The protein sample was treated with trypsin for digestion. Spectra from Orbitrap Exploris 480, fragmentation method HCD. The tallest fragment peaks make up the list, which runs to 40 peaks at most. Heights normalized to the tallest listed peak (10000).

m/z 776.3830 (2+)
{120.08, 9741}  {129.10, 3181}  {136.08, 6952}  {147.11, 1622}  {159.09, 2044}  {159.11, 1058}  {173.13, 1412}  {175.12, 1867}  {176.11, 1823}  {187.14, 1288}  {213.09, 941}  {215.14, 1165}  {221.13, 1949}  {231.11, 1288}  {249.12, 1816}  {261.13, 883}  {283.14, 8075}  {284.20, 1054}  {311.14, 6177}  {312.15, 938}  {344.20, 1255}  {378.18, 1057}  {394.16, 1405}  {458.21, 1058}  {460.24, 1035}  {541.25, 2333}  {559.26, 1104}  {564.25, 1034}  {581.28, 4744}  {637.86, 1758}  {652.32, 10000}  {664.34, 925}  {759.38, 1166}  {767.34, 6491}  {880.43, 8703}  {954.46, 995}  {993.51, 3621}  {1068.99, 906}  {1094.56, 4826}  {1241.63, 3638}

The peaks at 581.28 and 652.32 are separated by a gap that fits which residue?
Here the gap is 71.04, a match for alanine (A) with its residue mass of 71.04.

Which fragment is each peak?
581.28 y5, 652.32 y6, 767.34 y7, 880.43 y8, 993.51 y9, 1094.56 y10, 1241.63 y11, 311.14 b2, 458.21 b3, 559.26 b4, 564.25 y5-NH3, 541.25 b4-H2O, 283.14 a2, 187.14 TI-CO internal, 215.14 TI internal, 221.13 FT-CO internal, 231.11 FT-H2O internal, 249.12 FT internal, 120.08 F immonium, 136.08 Y immonium

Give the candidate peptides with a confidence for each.
YFFTIIDAPGHRD [secure, 99%]

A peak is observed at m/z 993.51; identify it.
m/z 993.51 is due to y9, that is, the last 9 residues (IIDAPGHRD), charge 1+.

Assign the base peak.
That peak, m/z 652.32, is y6: the last 6 residues (APGHRD), charge 1+.

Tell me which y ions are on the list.
y5, y6, y7, y8, y9, y10 and y11.